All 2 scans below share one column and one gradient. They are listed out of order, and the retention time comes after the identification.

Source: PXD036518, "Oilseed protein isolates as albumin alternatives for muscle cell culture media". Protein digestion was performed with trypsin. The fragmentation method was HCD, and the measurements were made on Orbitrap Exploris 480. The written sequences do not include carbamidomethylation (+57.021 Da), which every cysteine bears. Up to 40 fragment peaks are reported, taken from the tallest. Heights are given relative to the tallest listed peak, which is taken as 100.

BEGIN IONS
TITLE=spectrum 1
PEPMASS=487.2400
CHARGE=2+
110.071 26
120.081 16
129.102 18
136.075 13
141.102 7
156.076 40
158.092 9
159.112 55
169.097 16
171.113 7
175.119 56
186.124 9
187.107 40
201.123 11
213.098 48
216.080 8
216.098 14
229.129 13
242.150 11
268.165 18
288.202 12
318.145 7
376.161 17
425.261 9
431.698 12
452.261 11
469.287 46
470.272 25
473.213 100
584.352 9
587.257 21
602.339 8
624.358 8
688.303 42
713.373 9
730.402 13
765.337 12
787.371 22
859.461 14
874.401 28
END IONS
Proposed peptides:
- VSVTNPYGH [very high, 99%]
Fragment ions:
imm H	110.071
imm Y	136.075
y1	156.076
a2	159.112
b2-H2O	169.097
b2	187.107
int. VT	201.123
y2	213.098
int. TN	216.098
b3-H2O	268.165
int. PYG	318.145
y3	376.161
y4	473.213
y5	587.257
y6	688.303
y7	787.371
y8	874.401
Recorded at 36.7 min

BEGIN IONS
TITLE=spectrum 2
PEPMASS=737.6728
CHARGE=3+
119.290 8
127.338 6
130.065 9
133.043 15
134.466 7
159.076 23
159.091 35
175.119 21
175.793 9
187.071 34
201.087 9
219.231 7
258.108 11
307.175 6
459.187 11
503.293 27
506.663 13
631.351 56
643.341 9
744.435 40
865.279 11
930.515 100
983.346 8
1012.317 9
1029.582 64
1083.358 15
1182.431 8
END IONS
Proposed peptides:
- DAACSACEM[+15.9949]AVVWIQSQLR [very high, 99%]
Fragment ions:
imm C(cam)	133.043
a2	159.076
imm W	159.091
y1	175.119
b2	187.071
b3	258.108
y5-H2O++	307.175
y4	503.293
y5	631.351
y6	744.435
b8	865.279
y7	930.515
b9	1012.317
y8	1029.582
b10	1083.358
b11	1182.431
Recorded at 65.5 min